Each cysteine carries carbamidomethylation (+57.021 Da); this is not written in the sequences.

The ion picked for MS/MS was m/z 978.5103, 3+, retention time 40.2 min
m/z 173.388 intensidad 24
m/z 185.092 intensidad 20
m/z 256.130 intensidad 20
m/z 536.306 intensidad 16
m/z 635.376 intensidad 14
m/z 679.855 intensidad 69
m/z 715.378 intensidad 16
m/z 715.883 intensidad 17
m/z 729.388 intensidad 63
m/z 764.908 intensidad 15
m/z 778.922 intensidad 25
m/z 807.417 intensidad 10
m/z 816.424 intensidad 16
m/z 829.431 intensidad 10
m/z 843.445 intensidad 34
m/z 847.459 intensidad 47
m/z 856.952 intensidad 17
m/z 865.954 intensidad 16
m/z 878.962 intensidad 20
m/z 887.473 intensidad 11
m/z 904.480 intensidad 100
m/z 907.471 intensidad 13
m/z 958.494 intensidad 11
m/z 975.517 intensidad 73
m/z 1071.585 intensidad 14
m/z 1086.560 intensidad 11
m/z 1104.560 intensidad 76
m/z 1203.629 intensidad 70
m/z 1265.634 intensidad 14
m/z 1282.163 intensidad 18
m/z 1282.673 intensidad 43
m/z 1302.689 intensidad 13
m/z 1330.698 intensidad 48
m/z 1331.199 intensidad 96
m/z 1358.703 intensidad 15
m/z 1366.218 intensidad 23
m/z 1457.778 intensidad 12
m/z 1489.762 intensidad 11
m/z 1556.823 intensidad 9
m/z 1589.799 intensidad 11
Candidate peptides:
  TTAPPN(+0.98)LVLGHEITGEVVEAGPDVEFIK (medium, 75%)
Labelled peaks:
m/z 173.388 intensidad 24 [?]
m/z 185.092 intensidad 20 [b2-H2O]
m/z 256.130 intensidad 20 [b3-H2O]
m/z 536.306 intensidad 16 [y4]
m/z 635.376 intensidad 14 [y5]
m/z 679.855 intensidad 69 [?]
m/z 715.378 intensidad 16 [?]
m/z 715.883 intensidad 17 [?]
m/z 729.388 intensidad 63 [?]
m/z 764.908 intensidad 15 [?]
m/z 778.922 intensidad 25 [?]
m/z 807.417 intensidad 10 [b16-H2O++]
m/z 816.424 intensidad 16 [b16++]
m/z 829.431 intensidad 10 [?]
m/z 843.445 intensidad 34 [y16-NH3++]
m/z 847.459 intensidad 47 [y7]
m/z 856.952 intensidad 17 [b17-H2O++]
m/z 865.954 intensidad 16 [b17++]
m/z 878.962 intensidad 20 [?]
m/z 887.473 intensidad 11 [y25+++]
m/z 904.480 intensidad 100 [y8]
m/z 907.471 intensidad 13 [y17-H2O++]
m/z 958.494 intensidad 11 [y9-NH3]
m/z 975.517 intensidad 73 [y9]
m/z 1071.585 intensidad 14 [?]
m/z 1086.560 intensidad 11 [?]
m/z 1104.560 intensidad 76 [y10]
m/z 1203.629 intensidad 70 [y11]
m/z 1265.634 intensidad 14 [?]
m/z 1282.163 intensidad 18 [y24++]
m/z 1282.673 intensidad 43 [y24++ isotope]
m/z 1302.689 intensidad 13 [y12]
m/z 1330.698 intensidad 48 [y25++]
m/z 1331.199 intensidad 96 [y25++ isotope]
m/z 1358.703 intensidad 15 [?]
m/z 1366.218 intensidad 23 [y26++]
m/z 1457.778 intensidad 12 [?]
m/z 1489.762 intensidad 11 [?]
m/z 1556.823 intensidad 9 [?]
m/z 1589.799 intensidad 11 [y15]

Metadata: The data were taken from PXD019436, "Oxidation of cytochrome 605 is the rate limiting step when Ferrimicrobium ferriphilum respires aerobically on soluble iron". Organism of origin: Ferrimicrobium acidiphilum DSM 19497. The sample: run type: fraction series; strain: DSM 19497; material: cells; fraction: basic reverse phase fraction 08. The proteins had been digested by trypsin. Instrument used: Orbitrap Fusion. Fragmentation used: HCD.